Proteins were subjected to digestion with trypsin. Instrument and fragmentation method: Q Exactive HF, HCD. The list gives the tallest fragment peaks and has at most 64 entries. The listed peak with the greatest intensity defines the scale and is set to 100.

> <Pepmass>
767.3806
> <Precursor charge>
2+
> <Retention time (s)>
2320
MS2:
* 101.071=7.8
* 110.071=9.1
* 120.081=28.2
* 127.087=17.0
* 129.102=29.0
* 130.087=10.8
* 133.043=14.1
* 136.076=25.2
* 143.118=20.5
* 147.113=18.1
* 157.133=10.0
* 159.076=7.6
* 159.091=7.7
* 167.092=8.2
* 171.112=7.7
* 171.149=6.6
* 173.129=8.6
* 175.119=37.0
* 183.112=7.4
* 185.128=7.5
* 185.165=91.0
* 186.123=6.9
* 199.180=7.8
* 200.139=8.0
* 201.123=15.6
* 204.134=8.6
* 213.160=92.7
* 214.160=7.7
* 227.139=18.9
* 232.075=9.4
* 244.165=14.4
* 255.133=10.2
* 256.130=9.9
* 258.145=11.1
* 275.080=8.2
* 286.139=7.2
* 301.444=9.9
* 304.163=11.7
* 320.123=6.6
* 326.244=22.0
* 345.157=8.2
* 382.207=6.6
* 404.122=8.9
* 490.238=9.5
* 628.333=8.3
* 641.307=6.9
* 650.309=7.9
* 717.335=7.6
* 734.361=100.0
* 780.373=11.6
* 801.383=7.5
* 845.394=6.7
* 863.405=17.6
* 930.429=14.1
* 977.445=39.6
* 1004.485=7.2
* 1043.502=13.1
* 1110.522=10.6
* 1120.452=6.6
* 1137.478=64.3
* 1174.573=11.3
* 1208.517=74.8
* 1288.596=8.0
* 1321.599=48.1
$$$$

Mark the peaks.
imm(F) 120.081
imm(C(cam)) 133.043
internal-LA-CO 157.133
imm(W) 159.091
y1 175.119
internal-LA 185.128
a2 185.165
b2 213.160
internal-AC(cam) 232.075
internal-C(cam)N 275.080
y2 304.163
b3 326.244
internal-LAC(cam) 345.157
internal-C(cam)NE 404.122
y3 490.238
y5-NH3 717.335
y5 734.361
y6-H2O 845.394
y6 863.405
y7 977.445
y8-NH3 1120.452
y8 1137.478
y9 1208.517
y10 1321.599

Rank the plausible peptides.
VILAC(cam)NEPFWER
Confidence in the match: 0.99

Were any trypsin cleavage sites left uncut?
Zero.

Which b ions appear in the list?
b2 and b3.

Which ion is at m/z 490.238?
Ion: y3. m/z: 490.238. Corresponds to the last 3 residues (WER), charge 1+.

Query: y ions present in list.
y1, y2, y3, y5, y6, y7, y8, y9 and y10.